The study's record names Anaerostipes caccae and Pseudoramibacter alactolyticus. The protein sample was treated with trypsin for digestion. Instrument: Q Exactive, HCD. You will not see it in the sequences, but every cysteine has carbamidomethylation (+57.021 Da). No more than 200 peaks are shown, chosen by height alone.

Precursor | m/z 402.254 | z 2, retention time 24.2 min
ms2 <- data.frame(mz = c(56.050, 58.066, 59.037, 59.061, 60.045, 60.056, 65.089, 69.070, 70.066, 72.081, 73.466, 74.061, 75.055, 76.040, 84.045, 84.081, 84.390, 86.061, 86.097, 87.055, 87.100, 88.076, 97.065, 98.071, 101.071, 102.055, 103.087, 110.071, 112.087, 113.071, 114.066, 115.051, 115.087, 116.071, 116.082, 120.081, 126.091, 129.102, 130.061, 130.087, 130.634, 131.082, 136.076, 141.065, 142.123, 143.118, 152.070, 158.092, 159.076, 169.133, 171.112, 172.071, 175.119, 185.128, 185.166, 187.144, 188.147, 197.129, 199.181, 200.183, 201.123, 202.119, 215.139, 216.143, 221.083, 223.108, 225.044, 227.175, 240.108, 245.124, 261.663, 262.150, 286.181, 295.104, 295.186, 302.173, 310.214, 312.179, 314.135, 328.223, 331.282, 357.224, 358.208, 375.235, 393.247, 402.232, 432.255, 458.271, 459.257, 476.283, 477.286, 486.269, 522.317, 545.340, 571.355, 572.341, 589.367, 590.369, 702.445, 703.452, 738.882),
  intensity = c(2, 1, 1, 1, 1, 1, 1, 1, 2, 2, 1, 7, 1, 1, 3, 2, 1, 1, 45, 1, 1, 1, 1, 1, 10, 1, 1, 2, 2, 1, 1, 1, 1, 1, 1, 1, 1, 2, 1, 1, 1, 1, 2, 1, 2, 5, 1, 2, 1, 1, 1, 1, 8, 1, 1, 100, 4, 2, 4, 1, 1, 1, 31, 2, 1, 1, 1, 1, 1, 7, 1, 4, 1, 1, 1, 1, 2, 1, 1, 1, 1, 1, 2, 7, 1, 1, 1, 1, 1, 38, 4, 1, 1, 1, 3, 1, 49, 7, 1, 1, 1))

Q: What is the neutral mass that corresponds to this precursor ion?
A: Multiplying (m/z − 1.00728) by 2 gives a neutral mass of 802.493 Da.

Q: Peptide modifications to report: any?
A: None to report.

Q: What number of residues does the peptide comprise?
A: Number of residues: 7.

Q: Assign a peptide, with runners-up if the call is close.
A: TLITISR (0.99)

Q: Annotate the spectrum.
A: a2 (187.14), y5 (589.37), Imm-L/I (86.10), y4 (476.28), b2 (215.14), y1 (175.12), y5 13C (590.37), y3 (375.24), a1 (74.06), y2-NH3 (245.12), a2 13C (188.15), y4 13C (477.29), y2 (262.15), int LI-CO (199.18), y5-H2O (571.36), b2 13C (216.14), y3-NH3 (358.21), b3-H2O (310.21), y1-NH3 (158.09), Imm-R-NH3 (112.09), b2-H2O (197.13), y5-NH3 (572.34), b3 (328.22), y4-H2O (458.27), y6 (702.45), y4-NH3 (459.26), int LI (227.18), int IS (201.12), Imm-S (60.05), Imm-L/I 13C (87.10), y5-H2O++ (286.18), int TIS (302.17), p-H2O++ (393.25), y6 13C (703.45), y5++ (295.19), y3-H2O (357.22), int LI-CO 13C (200.18)

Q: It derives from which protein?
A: Cytidylate kinase (ANACAC_00425, B0MA51, Anaerostipes caccae), residues 4 to 10.

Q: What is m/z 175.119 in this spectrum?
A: The peak at m/z 175.119 comes from y1, that is, the last residue (R), charge 1+.

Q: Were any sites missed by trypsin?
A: Zero.

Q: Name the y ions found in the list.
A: y1, y2, y3, y4, y5 and y6.